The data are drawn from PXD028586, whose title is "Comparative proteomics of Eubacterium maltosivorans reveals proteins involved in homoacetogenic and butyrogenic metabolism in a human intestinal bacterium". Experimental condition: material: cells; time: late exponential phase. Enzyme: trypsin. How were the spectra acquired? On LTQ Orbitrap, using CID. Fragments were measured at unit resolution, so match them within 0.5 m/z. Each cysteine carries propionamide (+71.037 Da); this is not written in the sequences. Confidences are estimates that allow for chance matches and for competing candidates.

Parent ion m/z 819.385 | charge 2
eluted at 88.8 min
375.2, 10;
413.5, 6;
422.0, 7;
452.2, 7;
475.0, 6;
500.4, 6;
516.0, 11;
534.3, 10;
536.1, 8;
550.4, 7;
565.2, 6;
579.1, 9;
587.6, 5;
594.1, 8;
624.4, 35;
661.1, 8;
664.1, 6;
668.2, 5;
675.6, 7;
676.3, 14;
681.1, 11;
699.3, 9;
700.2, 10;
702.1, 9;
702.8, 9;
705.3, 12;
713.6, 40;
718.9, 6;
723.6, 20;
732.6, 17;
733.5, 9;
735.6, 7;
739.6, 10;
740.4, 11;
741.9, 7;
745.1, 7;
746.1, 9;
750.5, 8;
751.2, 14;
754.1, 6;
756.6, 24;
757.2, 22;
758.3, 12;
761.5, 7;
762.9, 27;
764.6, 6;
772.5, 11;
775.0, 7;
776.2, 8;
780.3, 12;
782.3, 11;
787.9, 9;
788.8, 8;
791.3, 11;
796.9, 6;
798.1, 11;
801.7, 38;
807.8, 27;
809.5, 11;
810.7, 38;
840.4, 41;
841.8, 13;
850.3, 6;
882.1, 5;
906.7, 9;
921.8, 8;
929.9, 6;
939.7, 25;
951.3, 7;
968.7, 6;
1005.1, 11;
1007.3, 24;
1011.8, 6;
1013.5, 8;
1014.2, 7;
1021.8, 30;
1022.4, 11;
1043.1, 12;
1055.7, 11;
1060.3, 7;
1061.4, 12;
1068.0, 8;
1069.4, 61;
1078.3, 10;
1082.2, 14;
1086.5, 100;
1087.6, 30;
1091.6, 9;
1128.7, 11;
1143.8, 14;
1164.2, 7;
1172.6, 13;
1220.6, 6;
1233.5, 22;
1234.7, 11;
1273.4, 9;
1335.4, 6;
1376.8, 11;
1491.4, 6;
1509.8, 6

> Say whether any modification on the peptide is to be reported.
No modification to report.

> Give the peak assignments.
mz,ion
624.4,y5
739.6,y6 +D
840.4,y7 +T
939.7,y8 +V
1086.5,y9 +F
1233.5,y10 +F
732.6,y12++ +ET
699.3,b6
1376.8,b12
534.3,b5-H2O
780.3,b7-H2O
1220.6,a11
810.7,parent-H2O++
1087.6,y9 isotope

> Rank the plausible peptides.
SSETFFVTDFSKDK, high

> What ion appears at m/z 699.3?
For m/z 699.3, the assignment is b6: the first 6 residues (SSETFF), charge 1+.